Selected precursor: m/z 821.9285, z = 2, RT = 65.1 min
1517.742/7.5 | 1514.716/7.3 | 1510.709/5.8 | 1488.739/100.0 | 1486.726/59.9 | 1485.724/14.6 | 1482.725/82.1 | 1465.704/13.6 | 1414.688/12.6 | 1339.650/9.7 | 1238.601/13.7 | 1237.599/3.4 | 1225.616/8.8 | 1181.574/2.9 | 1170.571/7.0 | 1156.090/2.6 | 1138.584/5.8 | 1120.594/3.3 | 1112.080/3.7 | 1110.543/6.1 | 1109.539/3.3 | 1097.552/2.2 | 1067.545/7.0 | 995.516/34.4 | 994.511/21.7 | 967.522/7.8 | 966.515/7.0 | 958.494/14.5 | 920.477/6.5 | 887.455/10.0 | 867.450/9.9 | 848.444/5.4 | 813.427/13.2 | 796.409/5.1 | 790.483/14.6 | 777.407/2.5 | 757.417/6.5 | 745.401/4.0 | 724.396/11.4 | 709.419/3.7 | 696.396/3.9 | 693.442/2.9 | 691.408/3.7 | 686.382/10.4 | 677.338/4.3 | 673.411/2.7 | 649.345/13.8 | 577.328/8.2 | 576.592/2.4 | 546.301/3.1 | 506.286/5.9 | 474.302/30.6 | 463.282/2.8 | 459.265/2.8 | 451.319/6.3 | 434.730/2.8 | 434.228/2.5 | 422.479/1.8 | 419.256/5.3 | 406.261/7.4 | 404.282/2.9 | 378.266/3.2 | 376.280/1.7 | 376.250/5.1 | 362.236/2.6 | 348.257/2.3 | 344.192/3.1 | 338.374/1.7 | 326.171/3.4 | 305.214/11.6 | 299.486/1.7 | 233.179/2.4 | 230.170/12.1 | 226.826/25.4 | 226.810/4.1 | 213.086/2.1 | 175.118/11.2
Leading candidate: [TMTpro]-TGADFAVMSGGGIR, strong, 90%
Modified residues: a TMTpro tag on the N-terminus; Cleavages seen: 10 of 13; Precursor neutral mass: 1641.842 Da
Marked peaks: 175.118 = y1; 305.214 = cleaved tag; 378.266 = a1; 406.261 = b1; 459.265 = y5; 463.282 = b2; 546.301 = y6; 649.345 = b4; 677.338 = y7; 796.409 = b5; 867.450 = b6; 966.515 = b7; 967.522 = b7 13C; 994.511 = y10; 1097.552 = b8; 1109.539 = y11; 1237.599 = y13

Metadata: Peptides were produced with trypsin as the protease. Data were collected on Orbitrap Fusion Lumos.